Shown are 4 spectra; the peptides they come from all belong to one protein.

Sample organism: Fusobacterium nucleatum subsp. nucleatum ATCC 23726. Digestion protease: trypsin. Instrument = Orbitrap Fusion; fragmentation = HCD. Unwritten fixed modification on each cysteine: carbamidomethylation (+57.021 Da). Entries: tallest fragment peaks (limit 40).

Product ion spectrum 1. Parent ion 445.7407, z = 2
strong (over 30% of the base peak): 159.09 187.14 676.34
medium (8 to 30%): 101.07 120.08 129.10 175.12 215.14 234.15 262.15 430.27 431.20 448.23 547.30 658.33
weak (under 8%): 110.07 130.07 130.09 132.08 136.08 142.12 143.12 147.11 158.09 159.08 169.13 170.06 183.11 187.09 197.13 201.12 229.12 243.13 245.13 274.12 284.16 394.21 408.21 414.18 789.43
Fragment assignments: {"y1+ +R": 175.12, "y2+ +S": 262.15, "y3+ +W": 448.23, "y4+ +V": 547.30, "y5+ +E": 676.34, "y6+ +I": 789.43, "b2+ +TI": 215.14, "y1-NH3+": 158.09, "y2-NH3+": 245.13, "y3-NH3+": 431.20, "y5-H2O+": 658.33, "b2-H2O+": 197.13, "a2+": 187.14, "internal EV-CO": 201.12, "internal EV": 229.12, "internal IE": 243.13, "internal WS": 274.12, "Imm-W": 159.09}
Potential peptides:
1. TIEVWSR (99%)

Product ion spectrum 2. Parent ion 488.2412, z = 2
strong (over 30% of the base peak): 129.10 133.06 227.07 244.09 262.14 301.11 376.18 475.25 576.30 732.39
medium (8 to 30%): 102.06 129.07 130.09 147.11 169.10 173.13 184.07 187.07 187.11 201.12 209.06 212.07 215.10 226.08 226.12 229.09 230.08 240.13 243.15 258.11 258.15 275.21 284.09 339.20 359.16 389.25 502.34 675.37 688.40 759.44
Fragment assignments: {"y1+ +K": 147.11, "y2+ +D": 262.14, "y3+ +N": 376.18, "y4+ +V": 475.25, "y5+ +T": 576.30, "y6+ +V": 675.37, "y7+ +G": 732.39, "b2+ +DQ": 244.09, "b3+ +G": 301.11, "y1-H2O+": 129.10, "y1-NH3+": 130.09, "y3-NH3+": 359.16, "b2-H2O+": 226.08, "b2-NH3+": 227.07, "b3-NH3+": 284.09, "internal VT-CO": 173.13, "internal VT": 201.12, "internal ND": 230.08, "internal GVT-H2O": 240.13, "internal GVT": 258.15}
Potential peptides:
1. DQGVTVNDK (99%)
Apparently also in the isolation window: VDNNGAEAGEINKK/3 at m/z 486.91, with b2+ 215.10, y2+ 275.21, y3+ 389.25, y4+ 502.34, y6+ 688.40, y7+ 759.44

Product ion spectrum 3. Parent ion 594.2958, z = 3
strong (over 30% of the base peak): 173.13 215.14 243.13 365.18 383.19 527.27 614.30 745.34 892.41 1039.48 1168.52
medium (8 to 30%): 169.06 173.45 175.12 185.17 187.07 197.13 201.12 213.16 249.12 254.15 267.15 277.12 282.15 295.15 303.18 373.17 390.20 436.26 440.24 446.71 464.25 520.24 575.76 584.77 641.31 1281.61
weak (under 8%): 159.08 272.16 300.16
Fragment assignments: {"y1+ +R": 175.12, "y3+ +GA": 303.18, "y4+ +H": 440.24, "y5+ +S": 527.27, "y6+ +S": 614.30, "y7+ +M": 745.34, "y7++": 373.17, "y8+ +F": 892.41, "y8++": 446.71, "y9+ +F": 1039.48, "y9++": 520.24, "y10+ +E": 1168.52, "y10++": 584.77, "y11+ +L": 1281.61, "y11++": 641.31, "b2+ +EG": 187.07, "b3+ +L": 300.16, "y10-H2O++": 575.76, "b2-H2O+": 169.06, "b3-H2O+": 282.15, "b4-H2O+": 383.19, "a2+": 159.08, "a3+": 272.16, "internal TV-CO": 173.13, "internal VL-CO": 185.17, "internal LT-H2O": 197.13, "internal TV": 201.12, "internal VL": 213.16, "internal LT": 215.14, "internal LE": 243.13, "internal EF-CO": 249.12, "internal FF-CO": 267.15, "internal EF": 277.12, "internal FF": 295.15, "internal LEF": 390.20}
Potential peptides:
1. EGLTVLEFFMSSHGAR (99%)

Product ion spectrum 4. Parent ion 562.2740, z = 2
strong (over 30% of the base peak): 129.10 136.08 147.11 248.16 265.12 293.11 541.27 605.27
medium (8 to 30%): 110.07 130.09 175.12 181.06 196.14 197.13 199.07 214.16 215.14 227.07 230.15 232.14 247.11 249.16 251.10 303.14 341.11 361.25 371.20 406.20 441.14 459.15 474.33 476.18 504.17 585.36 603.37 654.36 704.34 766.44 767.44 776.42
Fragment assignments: {"y1+ +R": 175.12, "y5+": 605.27, "y5++": 303.14, "b2+ +EY": 293.11, "b3+ +L": 406.20, "y5-CH4SO+": 541.27, "y6-CH4SO+": 654.36, "y7-CH4SO+": 767.44, "a2+": 265.12, "Imm-Y": 136.08}
Potential peptides:
1. EYLIPM[+15.9949]GER (90%)
Apparently also in the isolation window: EDNYELLTK/2 at m/z 562.78, with y1+ 147.11, y2+ 248.16, y3+ 361.25, y4+ 474.33, y5+ 603.37, y6+ 766.44

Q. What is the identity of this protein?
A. DNA-directed RNA polymerase subunit beta' (rpoC, Q8RHI7).

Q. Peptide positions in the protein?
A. TIEVWSR (656-662), EGLTVLEFFMSSHGAR (724-739), EYLIPMGER (1124-1132), DQGVTVNDK (1180-1188).

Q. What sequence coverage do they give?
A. 3% coverage, from 41 of 1319 residues.